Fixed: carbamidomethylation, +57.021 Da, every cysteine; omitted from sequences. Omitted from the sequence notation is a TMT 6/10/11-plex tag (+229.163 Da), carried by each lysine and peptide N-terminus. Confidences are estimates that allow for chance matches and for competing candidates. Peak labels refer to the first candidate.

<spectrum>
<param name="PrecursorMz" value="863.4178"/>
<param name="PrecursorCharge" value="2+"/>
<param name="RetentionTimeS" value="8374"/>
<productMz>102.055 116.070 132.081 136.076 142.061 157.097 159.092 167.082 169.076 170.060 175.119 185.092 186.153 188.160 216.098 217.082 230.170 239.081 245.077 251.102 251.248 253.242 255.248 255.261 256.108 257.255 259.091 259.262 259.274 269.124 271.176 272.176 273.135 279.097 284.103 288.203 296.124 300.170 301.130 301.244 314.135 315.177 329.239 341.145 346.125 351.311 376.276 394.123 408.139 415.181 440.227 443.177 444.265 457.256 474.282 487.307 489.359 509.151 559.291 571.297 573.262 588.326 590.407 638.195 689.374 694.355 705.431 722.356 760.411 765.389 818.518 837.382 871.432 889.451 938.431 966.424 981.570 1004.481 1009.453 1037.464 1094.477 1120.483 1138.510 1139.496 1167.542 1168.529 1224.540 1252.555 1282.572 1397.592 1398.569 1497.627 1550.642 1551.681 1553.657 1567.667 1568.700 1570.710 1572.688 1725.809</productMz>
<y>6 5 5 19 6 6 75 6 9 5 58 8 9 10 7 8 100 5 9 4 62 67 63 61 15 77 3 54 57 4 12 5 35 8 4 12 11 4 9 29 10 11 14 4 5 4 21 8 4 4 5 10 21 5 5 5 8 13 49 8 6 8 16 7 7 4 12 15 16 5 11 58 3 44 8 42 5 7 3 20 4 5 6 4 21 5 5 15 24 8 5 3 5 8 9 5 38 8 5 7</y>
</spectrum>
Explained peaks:
| m/z | ion |
|---|---|
| 175.119 | y1 |
| 288.203 | y2 |
| 474.282 | y3 |
| 588.326 | y4 |
| 689.374 | y5 |
| 760.411 | y6 |
| 889.451 | y7 |
| 1004.481 | y8 |
| 1167.542 | y9 |
| 1282.572 | y10 |
| 1397.592 | y11 |
| 329.239 | b1 |
| 444.265 | b2 |
| 559.291 | b3 |
| 722.356 | b4 |
| 837.382 | b5 |
| 966.424 | b6 |
| 1037.464 | b7 |
| 1138.510 | b8 |
| 1252.555 | b9 |
| 271.176 | y2-NH3 |
| 457.256 | y3-NH3 |
| 571.297 | y4-NH3 |
| 301.244 | a1 |
| 938.431 | a6 |
| 394.123 | DDY internal |
| 408.139 | YDE internal |
| 509.151 | DDYD internal |
| 102.055 | imm(E) |
| 136.076 | imm(Y) |
| 159.092 | imm(W) |
| 230.170 | whole tag |
Potential peptides: {"VDDYDEATNWLR": "99%"}
Modified residues: only the fixed ones | Elemental formula: C73[13C]4H113N18[15N]O26 | Calculated mass: 1724.8209 Da | Error: +0.1 ppm | Matched intensity: 45% | Cleavages seen: 11 of 11 | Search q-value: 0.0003 | Taxon: Mytilus galloprovincialis | Measured neutral mass: 1724.821 Da | Order not fixed by the main ion series: none

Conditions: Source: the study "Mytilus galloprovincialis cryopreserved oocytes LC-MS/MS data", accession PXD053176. Species: Mytilus galloprovincialis. Experimental condition: material: oocytes; multiplexed conditions: seawater control, DMSO 1.5 M, ethylene glycol 1.5 M, each cryoprotectant with flash freezing or monitored slow freezing; fraction: 3. Enzyme used for proteolysis: trypsin. Data were collected on LTQ Orbitrap Elite.